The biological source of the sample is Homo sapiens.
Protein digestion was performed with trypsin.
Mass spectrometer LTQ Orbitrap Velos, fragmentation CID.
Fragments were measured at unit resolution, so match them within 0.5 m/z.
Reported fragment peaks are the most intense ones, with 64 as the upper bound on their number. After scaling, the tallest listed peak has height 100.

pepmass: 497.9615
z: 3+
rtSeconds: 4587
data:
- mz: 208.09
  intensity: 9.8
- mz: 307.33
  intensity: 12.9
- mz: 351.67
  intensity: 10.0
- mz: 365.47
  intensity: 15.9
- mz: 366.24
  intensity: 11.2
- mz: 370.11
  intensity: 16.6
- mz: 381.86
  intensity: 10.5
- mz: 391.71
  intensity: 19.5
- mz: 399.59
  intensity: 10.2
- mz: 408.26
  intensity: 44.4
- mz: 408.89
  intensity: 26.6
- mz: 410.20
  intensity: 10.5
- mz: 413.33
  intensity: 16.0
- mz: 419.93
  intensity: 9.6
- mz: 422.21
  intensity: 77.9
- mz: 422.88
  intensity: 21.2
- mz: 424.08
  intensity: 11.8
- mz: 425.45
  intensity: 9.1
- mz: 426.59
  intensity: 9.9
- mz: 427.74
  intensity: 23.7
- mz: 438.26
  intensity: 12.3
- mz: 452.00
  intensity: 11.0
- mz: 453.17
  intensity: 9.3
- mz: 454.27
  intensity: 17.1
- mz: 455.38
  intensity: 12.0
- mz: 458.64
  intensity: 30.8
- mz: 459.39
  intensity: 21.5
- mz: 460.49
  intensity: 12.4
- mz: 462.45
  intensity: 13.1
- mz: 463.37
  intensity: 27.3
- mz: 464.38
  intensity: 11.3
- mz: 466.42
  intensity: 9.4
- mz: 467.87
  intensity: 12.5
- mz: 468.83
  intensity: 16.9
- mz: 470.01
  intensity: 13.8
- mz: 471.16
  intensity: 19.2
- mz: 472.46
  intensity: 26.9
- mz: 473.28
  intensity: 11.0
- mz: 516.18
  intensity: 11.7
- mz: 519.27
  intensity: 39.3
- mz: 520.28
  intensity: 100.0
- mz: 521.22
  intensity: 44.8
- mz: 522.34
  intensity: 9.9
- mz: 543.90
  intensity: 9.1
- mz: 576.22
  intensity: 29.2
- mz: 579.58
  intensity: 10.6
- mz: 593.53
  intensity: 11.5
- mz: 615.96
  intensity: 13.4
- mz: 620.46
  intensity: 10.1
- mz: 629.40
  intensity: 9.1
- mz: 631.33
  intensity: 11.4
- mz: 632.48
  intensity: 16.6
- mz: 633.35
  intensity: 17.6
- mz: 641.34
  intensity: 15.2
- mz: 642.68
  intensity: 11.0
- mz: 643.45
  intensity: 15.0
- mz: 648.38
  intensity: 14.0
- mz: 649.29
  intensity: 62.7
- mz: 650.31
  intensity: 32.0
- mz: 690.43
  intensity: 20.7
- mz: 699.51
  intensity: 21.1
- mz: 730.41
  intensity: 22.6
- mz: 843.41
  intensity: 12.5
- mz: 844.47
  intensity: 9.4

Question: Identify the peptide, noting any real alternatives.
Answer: VR[Label:13C(6)]AWGPGLEGGVVGK[Label:2H(4)] (confident, 99%)

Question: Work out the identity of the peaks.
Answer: 520.28: y(6), 422.21: b(8)++, 649.29: y(7), 521.22: y(6) M+1, 519.27: b(4), 650.31: y(7) M+1, 458.64: y(10)++, 576.22: b(5), 463.37: y(5), 730.41: b(7), 615.96: y(13)++, 843.41: b(8), 593.53: b(12)++, 464.38: y(5) M+1, 381.86: y(8)++, 410.20: y(9)++, 208.09: y(2), 543.90: b(11)++